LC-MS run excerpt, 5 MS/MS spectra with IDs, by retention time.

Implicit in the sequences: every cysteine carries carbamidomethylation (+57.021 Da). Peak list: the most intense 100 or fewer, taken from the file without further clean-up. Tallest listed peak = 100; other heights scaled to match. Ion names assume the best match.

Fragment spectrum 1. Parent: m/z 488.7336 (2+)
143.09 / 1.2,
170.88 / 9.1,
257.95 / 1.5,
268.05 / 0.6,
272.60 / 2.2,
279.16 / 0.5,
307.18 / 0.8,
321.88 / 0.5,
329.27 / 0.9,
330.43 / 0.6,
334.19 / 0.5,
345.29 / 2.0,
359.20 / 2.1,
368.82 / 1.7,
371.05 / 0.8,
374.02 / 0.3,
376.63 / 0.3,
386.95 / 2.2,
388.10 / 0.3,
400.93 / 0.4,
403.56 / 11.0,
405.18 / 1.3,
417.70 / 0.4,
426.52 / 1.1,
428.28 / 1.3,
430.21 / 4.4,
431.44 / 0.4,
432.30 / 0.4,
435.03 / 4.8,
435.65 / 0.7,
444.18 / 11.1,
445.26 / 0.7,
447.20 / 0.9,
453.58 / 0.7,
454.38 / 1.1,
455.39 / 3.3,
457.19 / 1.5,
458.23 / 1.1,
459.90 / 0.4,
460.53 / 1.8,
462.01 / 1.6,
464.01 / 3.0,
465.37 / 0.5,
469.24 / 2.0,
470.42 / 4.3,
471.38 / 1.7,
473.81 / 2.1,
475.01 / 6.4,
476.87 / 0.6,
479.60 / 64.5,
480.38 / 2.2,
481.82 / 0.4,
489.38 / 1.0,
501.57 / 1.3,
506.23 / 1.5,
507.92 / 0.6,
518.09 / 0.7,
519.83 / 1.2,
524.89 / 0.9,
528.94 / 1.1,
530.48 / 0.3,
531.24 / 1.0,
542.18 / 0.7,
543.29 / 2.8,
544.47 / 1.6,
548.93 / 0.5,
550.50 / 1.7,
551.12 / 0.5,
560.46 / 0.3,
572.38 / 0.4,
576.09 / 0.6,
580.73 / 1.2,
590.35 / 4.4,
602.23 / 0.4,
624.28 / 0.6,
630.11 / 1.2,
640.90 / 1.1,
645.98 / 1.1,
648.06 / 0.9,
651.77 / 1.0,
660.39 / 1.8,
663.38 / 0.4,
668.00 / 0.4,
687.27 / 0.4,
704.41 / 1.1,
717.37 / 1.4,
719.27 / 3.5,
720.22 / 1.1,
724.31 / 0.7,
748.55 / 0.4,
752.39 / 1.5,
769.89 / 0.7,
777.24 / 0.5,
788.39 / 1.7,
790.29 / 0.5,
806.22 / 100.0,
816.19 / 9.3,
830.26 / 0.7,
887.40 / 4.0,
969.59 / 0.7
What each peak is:
  590.35 y6
  719.27 y7 +E
  806.22 y8 +S
  403.56 y8(2+)
  170.88 b2 +AV
  386.95 b4 +SE
  816.19 b8
  359.20 a4
  479.60 prec-H2O(2+)
  388.10 b4+i
  720.22 y7+i
Proposed sequence: AVSEKDGEAA (confidence 99%)
Calculated monoisotopic mass: 975.4509 Da; Matched intensity: 63%; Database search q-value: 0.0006

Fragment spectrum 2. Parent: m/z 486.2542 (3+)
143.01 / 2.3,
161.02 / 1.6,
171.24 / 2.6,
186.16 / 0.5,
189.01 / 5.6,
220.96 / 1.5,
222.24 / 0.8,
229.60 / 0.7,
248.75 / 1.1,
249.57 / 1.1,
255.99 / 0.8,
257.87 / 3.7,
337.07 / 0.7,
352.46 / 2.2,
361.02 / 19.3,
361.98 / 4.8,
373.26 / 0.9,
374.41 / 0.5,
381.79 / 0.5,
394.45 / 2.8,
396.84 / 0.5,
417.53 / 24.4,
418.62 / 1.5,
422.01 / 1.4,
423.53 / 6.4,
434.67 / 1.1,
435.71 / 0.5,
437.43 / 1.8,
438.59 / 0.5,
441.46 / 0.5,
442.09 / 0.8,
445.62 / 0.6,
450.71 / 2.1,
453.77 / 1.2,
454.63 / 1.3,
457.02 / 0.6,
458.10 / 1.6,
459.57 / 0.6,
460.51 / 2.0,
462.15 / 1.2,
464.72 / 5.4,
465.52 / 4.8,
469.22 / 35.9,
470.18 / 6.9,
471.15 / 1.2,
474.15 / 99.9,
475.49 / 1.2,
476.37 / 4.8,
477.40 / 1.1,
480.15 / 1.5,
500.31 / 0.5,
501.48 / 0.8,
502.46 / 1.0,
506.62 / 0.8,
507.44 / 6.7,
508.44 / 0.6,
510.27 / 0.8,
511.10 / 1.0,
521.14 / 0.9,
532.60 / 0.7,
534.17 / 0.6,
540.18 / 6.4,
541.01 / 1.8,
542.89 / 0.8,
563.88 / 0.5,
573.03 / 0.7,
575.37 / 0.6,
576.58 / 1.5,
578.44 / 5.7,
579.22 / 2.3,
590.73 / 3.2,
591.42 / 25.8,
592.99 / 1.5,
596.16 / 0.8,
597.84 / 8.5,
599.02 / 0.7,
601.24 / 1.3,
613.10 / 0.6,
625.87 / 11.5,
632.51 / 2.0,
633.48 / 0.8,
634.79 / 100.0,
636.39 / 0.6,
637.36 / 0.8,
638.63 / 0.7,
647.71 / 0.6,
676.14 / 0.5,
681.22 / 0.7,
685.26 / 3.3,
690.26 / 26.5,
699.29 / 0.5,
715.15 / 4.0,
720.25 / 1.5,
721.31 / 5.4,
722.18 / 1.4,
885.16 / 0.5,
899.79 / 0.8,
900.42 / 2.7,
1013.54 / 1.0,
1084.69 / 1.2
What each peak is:
  715.15 y6
  900.42 y8 +GK
  450.71 y8(2+)
  507.44 y9(2+) +L
  591.42 y11(2+) +PA
  634.79 y12(2+) +S
  685.26 y13(2+) +T
  189.01 b2 +ST
  625.87 y12-H2O(2+)
  417.53 y12-H2O(3+)
Proposed sequence: STSPALGKGYNSFK (confidence 99%)
Calculated monoisotopic mass: 1455.7358 Da; Matched intensity: 36%; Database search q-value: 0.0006

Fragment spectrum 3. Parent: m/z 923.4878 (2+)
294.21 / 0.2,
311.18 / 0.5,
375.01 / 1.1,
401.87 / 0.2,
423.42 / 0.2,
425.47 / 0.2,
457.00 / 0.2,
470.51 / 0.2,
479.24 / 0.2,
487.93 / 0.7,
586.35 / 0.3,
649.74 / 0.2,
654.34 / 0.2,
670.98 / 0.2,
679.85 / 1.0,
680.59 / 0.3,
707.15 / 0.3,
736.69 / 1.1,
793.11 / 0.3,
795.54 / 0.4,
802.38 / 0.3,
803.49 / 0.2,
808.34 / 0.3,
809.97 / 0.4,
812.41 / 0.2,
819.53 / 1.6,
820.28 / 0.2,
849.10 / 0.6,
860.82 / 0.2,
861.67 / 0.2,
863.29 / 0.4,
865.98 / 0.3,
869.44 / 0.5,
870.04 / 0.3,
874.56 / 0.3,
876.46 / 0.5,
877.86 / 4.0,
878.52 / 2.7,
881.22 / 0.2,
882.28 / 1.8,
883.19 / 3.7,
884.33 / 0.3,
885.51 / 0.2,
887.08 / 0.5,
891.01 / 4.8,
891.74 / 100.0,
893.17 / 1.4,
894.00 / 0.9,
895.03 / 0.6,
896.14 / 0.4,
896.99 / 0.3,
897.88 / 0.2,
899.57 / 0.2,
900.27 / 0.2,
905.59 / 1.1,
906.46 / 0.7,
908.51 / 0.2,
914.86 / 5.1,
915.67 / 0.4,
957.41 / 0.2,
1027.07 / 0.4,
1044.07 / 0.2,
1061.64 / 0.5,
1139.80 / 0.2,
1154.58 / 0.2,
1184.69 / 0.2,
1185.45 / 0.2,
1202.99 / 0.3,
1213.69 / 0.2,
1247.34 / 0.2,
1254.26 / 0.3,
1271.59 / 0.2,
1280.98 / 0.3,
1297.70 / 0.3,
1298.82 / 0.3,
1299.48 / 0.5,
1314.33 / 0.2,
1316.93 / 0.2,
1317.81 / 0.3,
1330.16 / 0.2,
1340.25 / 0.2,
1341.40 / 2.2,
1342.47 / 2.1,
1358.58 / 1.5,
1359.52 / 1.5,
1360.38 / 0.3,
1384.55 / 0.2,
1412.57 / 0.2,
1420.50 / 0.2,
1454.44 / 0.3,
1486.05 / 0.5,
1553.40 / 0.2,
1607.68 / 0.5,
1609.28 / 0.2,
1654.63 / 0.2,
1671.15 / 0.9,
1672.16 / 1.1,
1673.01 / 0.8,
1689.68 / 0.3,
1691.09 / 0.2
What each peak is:
  1341.40 y12-NH3
  1342.47 y12-NH3+i
Proposed sequence: M[Oxidation]NLIPTVIEQSSRGER (confidence 90%)
Calculated monoisotopic mass: 1844.9414 Da; Matched intensity: 3%; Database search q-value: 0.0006

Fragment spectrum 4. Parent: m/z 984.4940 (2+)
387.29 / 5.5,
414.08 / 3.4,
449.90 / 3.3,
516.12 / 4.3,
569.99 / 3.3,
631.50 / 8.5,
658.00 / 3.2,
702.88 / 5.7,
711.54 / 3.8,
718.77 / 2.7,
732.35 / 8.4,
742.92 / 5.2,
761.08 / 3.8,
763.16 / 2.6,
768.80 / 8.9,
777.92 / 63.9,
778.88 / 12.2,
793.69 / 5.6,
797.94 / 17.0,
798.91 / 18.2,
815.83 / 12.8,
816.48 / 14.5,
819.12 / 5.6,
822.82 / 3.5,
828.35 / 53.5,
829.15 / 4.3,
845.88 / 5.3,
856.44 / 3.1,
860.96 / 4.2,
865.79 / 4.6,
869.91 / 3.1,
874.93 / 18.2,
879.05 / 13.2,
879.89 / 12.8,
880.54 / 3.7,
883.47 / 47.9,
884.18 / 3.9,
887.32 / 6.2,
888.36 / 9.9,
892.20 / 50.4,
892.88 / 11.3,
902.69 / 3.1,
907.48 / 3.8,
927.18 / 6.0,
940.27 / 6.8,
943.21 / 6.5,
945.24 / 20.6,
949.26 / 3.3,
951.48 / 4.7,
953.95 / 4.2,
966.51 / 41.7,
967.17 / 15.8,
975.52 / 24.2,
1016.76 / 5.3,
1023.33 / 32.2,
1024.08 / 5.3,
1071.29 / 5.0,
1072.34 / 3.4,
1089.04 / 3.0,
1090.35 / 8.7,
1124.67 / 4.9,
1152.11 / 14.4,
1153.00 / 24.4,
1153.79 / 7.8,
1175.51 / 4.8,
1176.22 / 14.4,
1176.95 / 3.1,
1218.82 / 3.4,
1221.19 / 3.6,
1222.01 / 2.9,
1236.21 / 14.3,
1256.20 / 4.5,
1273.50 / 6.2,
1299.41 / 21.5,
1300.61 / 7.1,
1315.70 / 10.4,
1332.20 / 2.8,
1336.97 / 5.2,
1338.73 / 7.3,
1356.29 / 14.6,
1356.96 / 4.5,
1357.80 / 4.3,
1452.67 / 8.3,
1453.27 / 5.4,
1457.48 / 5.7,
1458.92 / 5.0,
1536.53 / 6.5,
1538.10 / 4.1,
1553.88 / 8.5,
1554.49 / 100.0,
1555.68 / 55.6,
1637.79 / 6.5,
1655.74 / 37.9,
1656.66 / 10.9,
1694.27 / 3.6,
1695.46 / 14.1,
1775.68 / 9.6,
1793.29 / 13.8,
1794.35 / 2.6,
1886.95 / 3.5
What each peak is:
  516.12 y4
  732.35 y6 +TD
  879.05 y7 +F
  966.51 y8 +S
  1023.33 y9 +G
  1152.11 y10 +E
  1299.41 y11 +F
  1356.29 y12 +G
  1457.48 y13 +T
  1554.49 y14 +P
  777.92 y14(2+)
  1655.74 y15 +T
  828.35 y15(2+)
  892.20 y16(2+) +Q
  414.08 b4
  816.48 b8
  945.24 b9 +E
  1236.21 b12 +GSF
  1452.67 b14 +TD
  1536.53 y14-H2O
  768.80 y14-H2O(2+)
  883.47 y16-H2O(2+)
  927.18 b9-H2O
  1071.29 b11-H2O
  1775.68 b17-H2O
  975.52 prec-H2O(2+)
  1555.68 y14+i
  1656.66 y15+i
Proposed sequence: AIQTPTGFEGSFTDEIVR (confidence 99%)
Calculated monoisotopic mass: 1966.9636 Da; Matched intensity: 59%; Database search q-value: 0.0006

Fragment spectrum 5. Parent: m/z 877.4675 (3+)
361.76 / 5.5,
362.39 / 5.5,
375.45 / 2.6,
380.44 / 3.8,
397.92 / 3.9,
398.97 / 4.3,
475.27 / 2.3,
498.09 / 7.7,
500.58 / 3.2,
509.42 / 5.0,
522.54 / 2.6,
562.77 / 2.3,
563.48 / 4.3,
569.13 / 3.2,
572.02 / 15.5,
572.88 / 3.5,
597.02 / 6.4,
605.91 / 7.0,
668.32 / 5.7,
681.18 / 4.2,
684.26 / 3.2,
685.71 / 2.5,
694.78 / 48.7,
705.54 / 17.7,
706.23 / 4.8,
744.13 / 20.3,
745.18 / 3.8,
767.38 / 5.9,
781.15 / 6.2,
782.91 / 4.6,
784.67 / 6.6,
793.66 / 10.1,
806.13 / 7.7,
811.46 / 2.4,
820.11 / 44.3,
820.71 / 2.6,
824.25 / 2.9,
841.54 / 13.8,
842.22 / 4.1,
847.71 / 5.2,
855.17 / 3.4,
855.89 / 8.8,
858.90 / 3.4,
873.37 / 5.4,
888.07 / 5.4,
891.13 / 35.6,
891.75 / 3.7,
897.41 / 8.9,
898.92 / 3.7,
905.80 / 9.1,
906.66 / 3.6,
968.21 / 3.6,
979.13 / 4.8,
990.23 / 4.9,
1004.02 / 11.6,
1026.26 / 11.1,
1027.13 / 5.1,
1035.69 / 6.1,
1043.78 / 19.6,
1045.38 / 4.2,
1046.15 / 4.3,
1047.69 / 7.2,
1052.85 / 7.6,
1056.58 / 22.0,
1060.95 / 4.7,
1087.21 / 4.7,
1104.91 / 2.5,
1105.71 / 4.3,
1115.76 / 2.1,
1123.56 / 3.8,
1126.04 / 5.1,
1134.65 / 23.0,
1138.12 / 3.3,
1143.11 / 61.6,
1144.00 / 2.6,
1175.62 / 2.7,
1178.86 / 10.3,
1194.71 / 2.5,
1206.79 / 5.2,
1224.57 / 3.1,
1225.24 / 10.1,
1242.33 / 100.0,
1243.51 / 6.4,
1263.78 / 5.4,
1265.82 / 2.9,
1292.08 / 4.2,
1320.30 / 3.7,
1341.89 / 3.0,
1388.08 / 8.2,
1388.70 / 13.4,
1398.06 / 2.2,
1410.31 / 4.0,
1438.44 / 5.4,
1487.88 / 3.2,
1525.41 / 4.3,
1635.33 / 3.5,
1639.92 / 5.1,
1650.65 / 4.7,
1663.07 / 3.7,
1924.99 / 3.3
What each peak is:
  820.11 y7
  891.13 y8 +A
  990.23 y9 +V
  1388.70 y13
  694.78 y13(2+)
  744.13 y14(2+) +V
  793.66 y15(2+) +V
  1056.58 y21(2+)
  605.91 b5
  888.07 b8 +PAN
  1143.11 b11 +GVV
  572.02 b11(2+)
  1438.44 b14 +VPV
  1525.41 b15 +S
  820.71 b16(2+) +D
  905.80 b18(2+) +VA
  1134.65 b22(2+)
  1178.86 b23(2+) +S
  1004.02 y20-H2O(2+)
  1026.26 b10-H2O
  897.41 b18-NH3(2+) or b18-H2O(2+)
  1242.33 b12 or b24(2+)
  1027.13 b10-H2O+i
  1144.00 b11+i
Proposed sequence: EILYSPANGVVVPVSDVADPVFSQK (confidence 99%)
Calculated monoisotopic mass: 2629.3639 Da; Matched intensity: 56%; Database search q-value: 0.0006

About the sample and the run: In terms of species, the sample is from Trichococcus patagoniensis. Experimental condition: strain: DSM 18806T; material: cells; treatment: growth at 30 °C; extract: French press lysate, in-gel tryptic digest; fraction: gel slice d. Protein digestion was performed with trypsin. Fragment spectra were generated by CID and measured on LTQ Orbitrap. Low-resolution MS/MS; allow 0.5 m/z on fragment masses.